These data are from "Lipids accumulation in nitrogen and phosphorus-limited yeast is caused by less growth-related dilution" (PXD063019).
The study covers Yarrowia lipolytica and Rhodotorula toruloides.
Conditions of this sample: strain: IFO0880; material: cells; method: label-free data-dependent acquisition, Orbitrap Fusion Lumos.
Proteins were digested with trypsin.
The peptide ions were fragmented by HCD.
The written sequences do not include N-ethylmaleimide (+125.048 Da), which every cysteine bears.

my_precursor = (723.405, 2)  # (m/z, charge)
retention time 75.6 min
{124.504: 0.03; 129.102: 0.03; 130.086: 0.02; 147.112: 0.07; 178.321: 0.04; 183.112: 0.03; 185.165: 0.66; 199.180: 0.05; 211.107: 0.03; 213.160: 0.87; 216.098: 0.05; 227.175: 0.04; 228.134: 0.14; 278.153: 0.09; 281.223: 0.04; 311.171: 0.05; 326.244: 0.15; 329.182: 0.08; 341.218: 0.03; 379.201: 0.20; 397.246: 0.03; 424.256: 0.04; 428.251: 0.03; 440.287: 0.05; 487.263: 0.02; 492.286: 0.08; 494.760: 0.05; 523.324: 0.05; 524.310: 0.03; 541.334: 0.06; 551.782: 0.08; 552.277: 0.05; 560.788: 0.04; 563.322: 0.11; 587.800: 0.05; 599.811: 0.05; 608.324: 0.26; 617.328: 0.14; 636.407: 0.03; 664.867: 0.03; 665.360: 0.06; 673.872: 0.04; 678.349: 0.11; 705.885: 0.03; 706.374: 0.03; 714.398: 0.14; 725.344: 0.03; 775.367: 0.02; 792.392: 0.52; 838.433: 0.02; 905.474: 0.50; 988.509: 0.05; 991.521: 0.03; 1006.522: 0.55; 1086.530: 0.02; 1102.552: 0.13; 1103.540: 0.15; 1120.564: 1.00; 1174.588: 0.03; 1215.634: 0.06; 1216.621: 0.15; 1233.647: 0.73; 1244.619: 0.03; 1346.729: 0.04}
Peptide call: VLLNTLNDALTMK
Certainty: very strong
Modified residues: none; Molecular formula: C63H112N16O20S; Calculated monoisotopic mass: 1444.7960 Da; Explained intensity: 93%; Bonds covered: 12 of 12
Fragment assignments: 1120.564 y10, 213.160 b2, 1233.647 y11, 185.165 a2, 1006.522 y9, 792.392 y7, 905.474 y8, 608.324 y11-H2O^2, 379.201 y3, 1216.621 y11-NH3, 326.244 b3, 1103.540 y10-NH3, 228.134 int(LN), 617.328 y11^2, 714.398 prec-H2O^2, 1102.552 y10-H2O, 678.349 y6, 563.322 y5, 278.153 y2, 551.782 y10-H2O^2, 329.182 int(LNT), 492.286 y4, 147.112 y1, 1215.634 y11-H2O, 665.360 y12-NH3^2, 541.334 b5, 440.287 b4, 199.180 int(LL-CO), 523.324 b5-H2O, 494.760 y9-H2O^2, 311.171 int(LNT-H2O), 216.098 int(NT), 552.277 y10-NH3^2, 988.509 y9-H2O, 560.788 y10^2, 1346.729 y12, 673.872 y12^2, 227.175 int(LL), 664.867 y12-H2O^2, 129.102 y1-H2O, 341.218 int(LLN), 524.310 b5-NH3, 636.407 b6-H2O, 775.367 y7-NH3, 130.086 y1-NH3